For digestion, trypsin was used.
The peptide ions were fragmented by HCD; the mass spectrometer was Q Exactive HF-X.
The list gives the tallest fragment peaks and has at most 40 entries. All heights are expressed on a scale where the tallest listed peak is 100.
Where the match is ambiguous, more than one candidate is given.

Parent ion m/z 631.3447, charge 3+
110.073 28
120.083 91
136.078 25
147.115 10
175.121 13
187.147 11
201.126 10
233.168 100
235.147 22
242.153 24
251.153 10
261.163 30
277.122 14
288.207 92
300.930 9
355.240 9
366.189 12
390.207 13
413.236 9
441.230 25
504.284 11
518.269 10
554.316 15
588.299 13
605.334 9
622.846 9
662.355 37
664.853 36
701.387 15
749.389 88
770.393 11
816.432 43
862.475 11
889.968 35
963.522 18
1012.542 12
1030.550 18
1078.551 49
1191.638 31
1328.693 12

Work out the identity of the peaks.
imm. H at 110.073, imm. F at 120.083, y1 at 175.121, int. IS at 201.126, a2 at 233.168, int. HI at 251.153, b2 at 261.163, y2 at 288.207, y7-H2O 2+ at 366.189, int. GFVH at 441.230, y4 at 504.284, y5 at 605.334, y6 at 662.355, y12 2+ at 664.853, b6 at 701.387, y7 at 749.389, y15 2+ at 816.432, y8 at 862.475, y16 2+ at 889.968, y9 at 963.522, b9-H2O at 1012.542, b9 at 1030.550, y10 at 1078.551, y11 at 1191.638, y12 at 1328.693

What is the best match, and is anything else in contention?
#1 IFGFVHIDTISGTTDLR (very strong)

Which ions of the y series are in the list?
y1, y2, y4, y5, y6, y7, y8, y9, y10, y11, y12, y15 and y16.

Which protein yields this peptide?
Signal peptidase I (lepB, A0A2R8A0B8, Carnobacterium divergens), residues 189 to 205.